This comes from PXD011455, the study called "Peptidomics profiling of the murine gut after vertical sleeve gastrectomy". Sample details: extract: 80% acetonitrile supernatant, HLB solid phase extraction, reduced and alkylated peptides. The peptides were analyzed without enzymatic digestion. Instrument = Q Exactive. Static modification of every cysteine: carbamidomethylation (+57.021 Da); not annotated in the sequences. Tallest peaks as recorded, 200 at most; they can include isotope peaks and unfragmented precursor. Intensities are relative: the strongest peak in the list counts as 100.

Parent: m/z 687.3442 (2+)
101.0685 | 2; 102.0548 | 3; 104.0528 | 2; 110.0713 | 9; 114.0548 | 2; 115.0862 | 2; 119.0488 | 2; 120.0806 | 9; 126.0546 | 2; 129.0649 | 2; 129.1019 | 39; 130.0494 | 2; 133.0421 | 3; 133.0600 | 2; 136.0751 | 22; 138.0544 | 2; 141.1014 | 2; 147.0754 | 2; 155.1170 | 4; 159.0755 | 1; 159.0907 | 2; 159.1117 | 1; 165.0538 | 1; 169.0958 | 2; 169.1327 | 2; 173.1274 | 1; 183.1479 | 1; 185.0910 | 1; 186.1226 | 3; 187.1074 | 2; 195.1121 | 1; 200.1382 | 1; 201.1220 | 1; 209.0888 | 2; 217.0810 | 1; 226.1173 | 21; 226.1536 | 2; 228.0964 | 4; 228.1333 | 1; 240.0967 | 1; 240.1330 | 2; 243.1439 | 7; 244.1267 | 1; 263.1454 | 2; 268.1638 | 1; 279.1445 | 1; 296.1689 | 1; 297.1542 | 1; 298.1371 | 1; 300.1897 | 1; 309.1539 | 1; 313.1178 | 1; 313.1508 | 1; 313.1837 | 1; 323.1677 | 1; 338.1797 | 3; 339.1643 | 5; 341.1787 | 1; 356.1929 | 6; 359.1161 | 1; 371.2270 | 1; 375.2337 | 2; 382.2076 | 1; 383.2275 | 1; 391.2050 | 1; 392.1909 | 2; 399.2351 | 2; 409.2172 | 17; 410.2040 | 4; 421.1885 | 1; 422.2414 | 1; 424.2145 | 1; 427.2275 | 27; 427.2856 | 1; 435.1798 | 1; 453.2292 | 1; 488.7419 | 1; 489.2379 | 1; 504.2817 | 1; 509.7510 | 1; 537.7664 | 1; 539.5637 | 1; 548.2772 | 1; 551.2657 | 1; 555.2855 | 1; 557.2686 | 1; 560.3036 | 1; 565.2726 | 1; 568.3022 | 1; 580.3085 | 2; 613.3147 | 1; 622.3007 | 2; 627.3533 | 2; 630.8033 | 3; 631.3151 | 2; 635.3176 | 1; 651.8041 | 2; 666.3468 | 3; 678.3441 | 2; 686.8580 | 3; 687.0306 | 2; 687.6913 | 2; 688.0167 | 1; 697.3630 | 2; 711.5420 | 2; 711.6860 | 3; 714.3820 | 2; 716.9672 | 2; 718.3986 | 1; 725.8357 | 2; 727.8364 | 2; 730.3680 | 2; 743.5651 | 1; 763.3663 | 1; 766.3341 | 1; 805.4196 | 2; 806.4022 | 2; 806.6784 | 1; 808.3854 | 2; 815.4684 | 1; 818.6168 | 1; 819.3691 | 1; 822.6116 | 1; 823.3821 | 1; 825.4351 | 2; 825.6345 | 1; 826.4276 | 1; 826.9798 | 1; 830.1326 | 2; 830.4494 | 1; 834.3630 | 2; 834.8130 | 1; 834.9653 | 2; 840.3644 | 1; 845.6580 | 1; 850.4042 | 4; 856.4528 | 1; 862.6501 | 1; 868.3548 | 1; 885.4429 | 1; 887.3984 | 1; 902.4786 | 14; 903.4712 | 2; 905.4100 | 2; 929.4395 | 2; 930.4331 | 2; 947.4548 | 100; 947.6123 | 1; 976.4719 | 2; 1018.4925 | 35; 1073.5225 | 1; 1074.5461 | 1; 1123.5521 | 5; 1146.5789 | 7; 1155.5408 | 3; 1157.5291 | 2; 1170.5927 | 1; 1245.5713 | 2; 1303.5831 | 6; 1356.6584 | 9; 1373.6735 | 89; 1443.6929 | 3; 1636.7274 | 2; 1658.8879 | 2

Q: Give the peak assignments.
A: [(947.45, "y8"), (1373.67, "prec"), (1018.49, "y9"), (427.23, "b4"), (409.22, "b4-H2O"), (1146.58, "y10"), (356.19, "b3"), (339.16, "b3-NH3"), (410.20, "b4-NH3"), (228.10, "b2"), (850.40, "y7"), (102.05, "E immonium"), (338.18, "b3-H2O"), (1155.54, "b10"), (399.24, "a4"), (114.05, "b1"), (929.44, "y8-H2O"), (678.34, "prec-H2O^2"), (375.23, "y3"), (622.30, "y11-NH3^2"), (104.05, "M immonium"), (763.37, "y6"), (509.75, "y9^2"), (635.32, "y5"), (297.15, "b6-H2O^2"), (201.12, "y2-H2O"), (504.28, "y4"), (313.15, "PSQ internal")]

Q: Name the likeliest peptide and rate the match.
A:
- [Acetyl]-ANKAPSQMERSI (very high, 99%)

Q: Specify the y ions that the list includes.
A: y3, y4, y5, y6, y7, y8, y9 and y10.

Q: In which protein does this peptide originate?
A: Protein S100-A9 (S100a9, P31725), residues 2 to 13.

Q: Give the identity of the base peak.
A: The annotation at m/z 947.4548 is y8, which stands for the last 8 residues (PSQMERSI), charge 1+.